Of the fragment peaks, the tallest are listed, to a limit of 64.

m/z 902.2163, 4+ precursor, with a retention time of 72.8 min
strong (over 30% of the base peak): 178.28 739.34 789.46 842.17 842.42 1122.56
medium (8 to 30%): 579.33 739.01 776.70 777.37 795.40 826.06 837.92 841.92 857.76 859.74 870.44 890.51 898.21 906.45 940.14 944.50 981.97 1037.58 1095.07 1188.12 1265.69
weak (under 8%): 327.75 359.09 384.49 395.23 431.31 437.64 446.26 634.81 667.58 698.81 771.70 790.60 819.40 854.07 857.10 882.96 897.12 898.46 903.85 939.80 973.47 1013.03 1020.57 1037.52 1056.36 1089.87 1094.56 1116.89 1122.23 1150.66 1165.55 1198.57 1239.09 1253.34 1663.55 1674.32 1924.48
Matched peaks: y7++ = 395.23, y5 = 579.33, y7 = 789.46, b22+++ = 819.40, y30++++ = 841.92, y30++++ M+1 = 842.17, y30++++ M+2 = 842.42, b23+++ = 857.10, y8 = 890.51, b25+++ = 939.80, b25+++ M+1 = 940.14, y17++ = 944.50, y18++ = 1013.03, y9 = 1037.58, y29+++ = 1089.87, y19++ = 1094.56, y19++ M+1 = 1095.07, y30+++ = 1122.23, y10 = 1150.66, y11 = 1265.69, y30-NH3++ = 1674.32
Peptide: KLPPNVDFYSASVYHSLGIDHDLFTPIFAVSR
Posterior probability: 90%
Elemental formula: C169H249N41O47
Theoretical neutral mass: 3604.8355 Da
Matched intensity: 43%
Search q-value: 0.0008
Protein: Citrate synthase 2 (citZ, P39120)
Observed mass: 3604.836 Da
Order not fixed by the main ion series: K1-L2, P4-V13, S16-H21, P26-I27, F28-R32

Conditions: Sample species: Bacillus subtilis subsp. subtilis str. 168. Cells crosslinked in suspension with DSSO, lysed; soluble proteome fractionated by protein SEC into pools; tryptic digestion; crosslinked peptides enriched by SCX and separated by peptide SEC; Orbitrap Fusion Lumos or Q Exactive HF LC-MS/MS. Sample conditions: strain: 168; material: cells, soluble proteome; treatment: in-cell crosslinking with DSSO; extract: crosslinked peptides enriched by cation exchange and size exclusion chromatography. The peptides result from digestion with trypsin. For these measurements the instrument was Orbitrap Fusion Lumos.